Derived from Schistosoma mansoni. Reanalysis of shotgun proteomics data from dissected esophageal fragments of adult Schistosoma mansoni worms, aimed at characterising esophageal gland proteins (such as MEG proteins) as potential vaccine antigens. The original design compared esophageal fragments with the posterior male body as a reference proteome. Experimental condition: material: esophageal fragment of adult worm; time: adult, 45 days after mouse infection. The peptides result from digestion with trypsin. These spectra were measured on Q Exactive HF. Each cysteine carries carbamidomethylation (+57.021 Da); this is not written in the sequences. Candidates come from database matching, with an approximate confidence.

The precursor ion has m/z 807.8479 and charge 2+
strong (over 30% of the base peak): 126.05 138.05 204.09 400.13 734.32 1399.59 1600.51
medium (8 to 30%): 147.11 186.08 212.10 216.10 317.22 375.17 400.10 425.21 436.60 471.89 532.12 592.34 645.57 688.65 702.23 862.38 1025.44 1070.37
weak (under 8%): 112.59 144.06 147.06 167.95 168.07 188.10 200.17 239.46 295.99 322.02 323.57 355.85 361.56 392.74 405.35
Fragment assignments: 425.21 (y3), 734.32 (y6), 862.38 (y7), 1025.44 (y8), 1399.59 (y11), 216.10 (b2), 188.10 (a2)
Top candidate: NTPNYYQGHDYSR
How sure: probable
PTMs: none; Elemental formula: C70H95N21O24; Error: -2.9 ppm; Intensity explained: 19%; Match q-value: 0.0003; Protein: FFD domain-containing protein (A0A5K4F8M9); Position in protein: 253-265; Observed mass: 1613.681 Da